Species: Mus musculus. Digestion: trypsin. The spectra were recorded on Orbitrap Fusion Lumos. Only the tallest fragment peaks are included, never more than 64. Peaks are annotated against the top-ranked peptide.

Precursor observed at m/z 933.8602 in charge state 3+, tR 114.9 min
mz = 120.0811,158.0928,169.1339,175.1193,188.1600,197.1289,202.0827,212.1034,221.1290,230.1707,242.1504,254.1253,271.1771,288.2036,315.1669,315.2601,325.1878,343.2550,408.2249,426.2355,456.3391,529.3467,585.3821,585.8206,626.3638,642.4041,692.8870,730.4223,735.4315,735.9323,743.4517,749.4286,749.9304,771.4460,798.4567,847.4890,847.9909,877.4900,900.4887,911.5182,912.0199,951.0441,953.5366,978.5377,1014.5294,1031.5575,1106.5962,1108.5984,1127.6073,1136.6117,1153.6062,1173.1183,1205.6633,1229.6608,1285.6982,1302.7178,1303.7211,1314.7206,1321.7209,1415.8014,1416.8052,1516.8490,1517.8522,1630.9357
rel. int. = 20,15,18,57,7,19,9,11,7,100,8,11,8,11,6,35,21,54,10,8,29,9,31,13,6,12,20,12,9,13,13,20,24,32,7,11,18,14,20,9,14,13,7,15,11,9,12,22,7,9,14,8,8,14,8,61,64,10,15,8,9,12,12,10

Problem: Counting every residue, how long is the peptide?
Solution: It contains 22 residues.

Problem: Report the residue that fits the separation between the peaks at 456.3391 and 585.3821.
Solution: A gap of 129.0430 fits glutamate (E), residue mass 129.0426.

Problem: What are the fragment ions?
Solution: {"whole tag": 230.17, "y11 13C": 1303.72, "y11": 1302.72, "y1": 175.12, "b1": 343.26, "a1": 315.26, "b5": 771.45, "b3": 585.38, "b2": 456.34, "y13-H2O++": 749.93, "internal-PVQ": 325.19, "b11++": 749.43, "b10++": 692.89, "immonium F": 120.08, "b6": 900.49, "internal-PV": 197.13, "b13++ 13C": 847.99, "internal-PV-CO": 169.13, "y8": 978.54, "y1-NH3": 158.09, "b14++ 13C": 912.02, "b8-NH3": 1153.61, "y7": 877.49, "a5": 743.45, "b8++": 585.82, "b4": 642.40, "y13 13C": 1517.85, "y6": 730.42, "y9": 1106.60, "y13": 1516.85, "b7": 1014.53, "b13++": 847.49, "y2": 288.20, "b14++": 911.52, "internal-SN": 202.08, "y12 13C": 1416.81, "y4": 529.35, "y12": 1415.80, "y2-NH3": 271.18, "internal-PVQT": 426.24, "y11-NH3": 1285.70, "y10": 1205.66, "internal-LQ": 242.15, "b18-NH3++": 1127.61, "b15-NH3++": 953.54, "internal-SNL": 315.17, "y5-NH3": 626.36}

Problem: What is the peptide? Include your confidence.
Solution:
  (+229.16)-LLEGEENRITIPVQTFSNLQIR [99%]